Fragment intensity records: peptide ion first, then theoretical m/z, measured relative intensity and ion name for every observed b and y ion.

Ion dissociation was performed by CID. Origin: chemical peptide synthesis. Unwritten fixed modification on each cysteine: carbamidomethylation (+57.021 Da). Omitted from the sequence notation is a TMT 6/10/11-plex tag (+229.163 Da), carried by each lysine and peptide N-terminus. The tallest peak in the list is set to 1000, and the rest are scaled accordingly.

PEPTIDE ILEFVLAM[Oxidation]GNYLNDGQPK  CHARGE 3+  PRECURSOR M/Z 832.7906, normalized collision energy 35
343.254 (50) "b1"
376.276 (130) "y1"
444.243 (10) "y6(2+)"
456.338 (40) "b2"
473.328 (1000) "y2"
500.785 (20) "y7(2+)"
582.317 (30) "y8(2+)"
585.381 (70) "b3"
601.387 (40) "y3"
639.338 (20) "y9(2+)"
658.409 (90) "y4"
732.449 (240) "b4"
741.366 (50) "y11(2+)"
773.435 (110) "y5"
776.885 (70) "y12(2+)"
882.961 (40) "y14(2+)"
887.478 (160) "y6"
944.602 (250) "b6"
956.495 (40) "y15(2+)"
1000.562 (80) "y7"
1015.639 (180) "b7"
1021.017 (130) "y16(2+)"
1077.559 (20) "y17(2+)"
1162.674 (170) "b8"
1163.626 (110) "y8"
1219.696 (20) "b9"
1333.739 (50) "b10"
1334.690 (40) "y10"
1496.802 (50) "b11"
1609.886 (50) "b12"

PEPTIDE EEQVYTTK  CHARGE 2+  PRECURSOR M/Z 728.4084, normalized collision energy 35
359.213 (390) "b1"
371.221 (10) "y4(2+)"
376.276 (420) "y1"
420.755 (10) "y5(2+)"
477.323 (400) "y2"
484.784 (20) "y6(2+)"
488.255 (660) "b2"
578.371 (620) "y3"
616.314 (860) "b3"
715.382 (680) "b4"
741.434 (1000) "y4"
840.503 (440) "y5"
878.446 (510) "b5"
968.561 (460) "y6"
979.493 (190) "b6"
1080.541 (150) "b7"
1097.604 (340) "y7"

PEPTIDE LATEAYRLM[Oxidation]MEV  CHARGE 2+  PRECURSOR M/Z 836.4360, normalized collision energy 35
247.129 (10) "y2"
343.254 (240) "b1"
378.169 (20) "y3"
414.291 (100) "b2"
514.749 (30) "y8(2+)"
515.339 (570) "b3"
517.795 (160) "b7(2+)"
525.205 (20) "y4"
574.337 (60) "b8(2+)"
579.270 (20) "y9(2+)"
629.794 (30) "y10(2+)"
638.289 (60) "y5"
644.382 (250) "b4"
647.855 (170) "b9(2+)"
665.312 (40) "y11(2+)"
713.375 (210) "b10(2+)"
715.419 (250) "b5"
777.896 (1000) "b11(2+)"
794.390 (110) "y6"
878.482 (70) "b6"
957.453 (50) "y7"
1028.490 (140) "y8"
1034.583 (70) "b7"
1147.667 (60) "b8"
1157.533 (50) "y9"
1258.581 (90) "y10"
1294.703 (20) "b9"
1329.618 (140) "y11"
1425.743 (20) "b10"

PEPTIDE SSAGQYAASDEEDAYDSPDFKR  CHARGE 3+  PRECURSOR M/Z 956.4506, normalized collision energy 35
317.202 (20) "b1"
340.226 (280) "y3(2+)"
397.740 (50) "y4(2+)"
404.234 (20) "b2"
446.266 (50) "y5(2+)"
475.271 (80) "b3"
489.782 (1000) "y6(2+)"
532.293 (50) "b4"
547.296 (40) "y7(2+)"
628.827 (40) "y8(2+)"
660.351 (110) "b5"
664.346 (620) "y9(2+)"
679.445 (70) "y3"
721.859 (110) "y10(2+)"
786.381 (110) "y11(2+)"
794.472 (30) "y4"
823.415 (120) "b6"
850.902 (220) "y12(2+)"
891.525 (80) "y5"
894.452 (130) "b7"
908.415 (50) "y13(2+)"
965.489 (80) "b8"
978.557 (120) "y6"
987.450 (50) "y15(2+)"
1022.969 (80) "y16(2+)"
1052.521 (50) "b9"
1093.584 (40) "y7"
1104.500 (60) "y17(2+)"
1167.548 (190) "b10"
1168.529 (110) "y18(2+)"
1197.040 (70) "y19(2+)"
1232.559 (40) "y20(2+)"
1256.647 (30) "y8"
1276.075 (30) "y21(2+)"
1296.591 (50) "b11"
1327.684 (30) "y9"
1347.116 (110) "b21(2+)"
1425.633 (40) "b12"
1442.711 (20) "y10"
1540.660 (210) "b13"
1611.697 (20) "b14"
1774.760 (20) "b15"
1889.787 (180) "b16"